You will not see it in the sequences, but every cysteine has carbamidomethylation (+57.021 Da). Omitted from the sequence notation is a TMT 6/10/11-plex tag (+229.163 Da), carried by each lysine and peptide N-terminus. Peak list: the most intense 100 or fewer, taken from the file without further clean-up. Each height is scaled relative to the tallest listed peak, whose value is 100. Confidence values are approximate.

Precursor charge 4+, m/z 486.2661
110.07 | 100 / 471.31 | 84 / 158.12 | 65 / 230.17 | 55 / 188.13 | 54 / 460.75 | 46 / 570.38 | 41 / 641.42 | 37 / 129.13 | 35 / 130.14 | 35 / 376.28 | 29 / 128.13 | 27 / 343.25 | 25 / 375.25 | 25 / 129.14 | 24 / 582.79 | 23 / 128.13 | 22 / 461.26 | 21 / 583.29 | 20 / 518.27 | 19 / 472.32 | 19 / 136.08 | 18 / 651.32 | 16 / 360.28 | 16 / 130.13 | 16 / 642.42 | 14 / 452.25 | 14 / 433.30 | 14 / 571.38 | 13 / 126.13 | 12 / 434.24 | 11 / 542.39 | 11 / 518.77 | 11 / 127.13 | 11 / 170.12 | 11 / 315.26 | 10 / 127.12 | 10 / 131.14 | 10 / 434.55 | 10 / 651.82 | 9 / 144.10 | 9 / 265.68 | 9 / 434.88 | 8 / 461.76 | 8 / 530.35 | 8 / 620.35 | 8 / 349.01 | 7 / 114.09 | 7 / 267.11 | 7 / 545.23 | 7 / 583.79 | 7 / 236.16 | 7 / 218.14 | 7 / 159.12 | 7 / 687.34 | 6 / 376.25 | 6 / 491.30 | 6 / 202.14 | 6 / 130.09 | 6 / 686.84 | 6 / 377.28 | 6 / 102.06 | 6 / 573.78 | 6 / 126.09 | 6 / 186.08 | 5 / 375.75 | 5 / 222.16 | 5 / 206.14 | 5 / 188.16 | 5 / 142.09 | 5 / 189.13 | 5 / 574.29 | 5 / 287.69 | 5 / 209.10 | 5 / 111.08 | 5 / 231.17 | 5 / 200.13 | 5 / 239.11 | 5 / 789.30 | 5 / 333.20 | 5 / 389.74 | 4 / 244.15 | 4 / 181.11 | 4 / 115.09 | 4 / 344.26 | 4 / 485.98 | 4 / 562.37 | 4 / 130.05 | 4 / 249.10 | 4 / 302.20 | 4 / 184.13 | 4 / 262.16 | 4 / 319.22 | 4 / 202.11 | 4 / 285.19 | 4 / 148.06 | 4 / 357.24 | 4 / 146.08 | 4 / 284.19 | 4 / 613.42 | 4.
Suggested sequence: IQVAHEDSGREDK (99%)
Modifications: only the fixed ones | Chemical formula: C76[13C]8H138N22[15N]2O28 | Share of listed intensity explained: 68% | Bonds covered: 10 of 12 | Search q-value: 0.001 | Source protein: Cullin-7 (Cul7, Q8VE73) | Residues: 1319-1331 | Organism: Mus musculus | Order not fixed by the main ion series: S8-R10
Fragment ions: 376.28 [y1], 491.30 [y2], 620.35 [y3], 460.75 [y6(2+)], 518.27 [y7(2+)], 582.79 [y8(2+)], 651.32 [y9(2+)], 434.55 [y9(3+)], 686.84 [y10(2+)], 343.25 [b1], 471.31 [b2], 570.38 [b3], 641.42 [b4], 389.74 [b5(2+)], 573.78 [y8-H2O(2+)], 315.26 [a1], 542.39 [a3], 613.42 [a4], 181.11 [internal-AH-CO], 209.10 [internal-AH], 239.11 [internal-HE-CO], 249.10 [internal-HE-H2O], 267.11 [internal-HE], 102.06 [imm(E)], 110.07 [imm(H)], 230.17 [intact tag], 126.13 [tag reporter], 127.12 [tag reporter], 127.13 [tag reporter], 128.13 [tag reporter], 128.13 [tag reporter], 129.13 [tag reporter], 129.14 [tag reporter], 130.13 [tag reporter], 130.14 [tag reporter], 131.14 [tag reporter], 111.08 [imm(H) M+1], 231.17 [intact tag M+1], 344.26 [b1 M+1], 377.28 [y1 M+1], 434.88 [y9(3+) M+1], 461.26 [y6(2+) M+1], 461.76 [y6(2+) M+2], 472.32 [b2 M+1], 518.77 [y7(2+) M+1], 571.38 [b3 M+1], 574.29 [y8-H2O(2+) M+1], 583.29 [y8(2+) M+1], 583.79 [y8(2+) M+2], 642.42 [b4 M+1], 651.82 [y9(2+) M+1], 687.34 [y10(2+) M+1]

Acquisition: The material is from Mus musculus. Conditions of this sample: strain: C57BL/6 background; material: tibialis anterior muscle; health: mixed: healthy and Duchenne muscular dystrophy models; multiplexed genotypes: wild type, mdx, mdx52 (3 mice each); fraction: IEF fraction 69. Cleaved with trypsin. MS/MS on Q Exactive, fragmentation by HCD.